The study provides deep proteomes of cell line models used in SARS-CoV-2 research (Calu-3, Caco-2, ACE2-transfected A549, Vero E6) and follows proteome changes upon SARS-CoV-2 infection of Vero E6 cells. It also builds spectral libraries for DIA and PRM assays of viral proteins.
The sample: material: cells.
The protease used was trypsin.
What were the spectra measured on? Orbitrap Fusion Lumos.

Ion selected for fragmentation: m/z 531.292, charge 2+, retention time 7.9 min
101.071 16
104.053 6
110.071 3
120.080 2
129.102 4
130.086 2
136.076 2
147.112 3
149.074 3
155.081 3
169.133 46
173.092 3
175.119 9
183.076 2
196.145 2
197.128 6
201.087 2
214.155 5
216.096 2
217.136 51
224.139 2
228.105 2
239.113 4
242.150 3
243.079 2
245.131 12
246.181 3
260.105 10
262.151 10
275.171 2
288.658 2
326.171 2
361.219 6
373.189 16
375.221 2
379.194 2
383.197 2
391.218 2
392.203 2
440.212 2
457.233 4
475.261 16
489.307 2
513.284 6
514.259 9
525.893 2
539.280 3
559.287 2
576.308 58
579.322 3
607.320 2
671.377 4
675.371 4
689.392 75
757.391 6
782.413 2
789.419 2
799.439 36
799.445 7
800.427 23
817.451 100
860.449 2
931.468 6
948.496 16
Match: LMQLTNVSR [99%]
Calculated mass: 1060.5699 Da
Cleavages seen: 8 of 8
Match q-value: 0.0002
Residues the ladder does not order: none
Fragment matches: y1 = 175.119, y2 = 262.151, y3 = 361.219, y4 = 475.261, y5 = 576.308, y5^2 = 288.658, y6 = 689.392, y7 = 817.451, y8 = 948.496, b2 = 245.131, b3 = 373.189, b7 = 800.427, y5-NH3 = 559.287, y6-H2O = 671.377, y7-H2O = 799.439, y8-NH3 = 931.468, a2 = 217.136, int(QL-CO) = 214.155, int(TN) = 216.096, int(QL) = 242.150, int(MQ) = 260.105, imm. Q = 101.071, imm. M = 104.053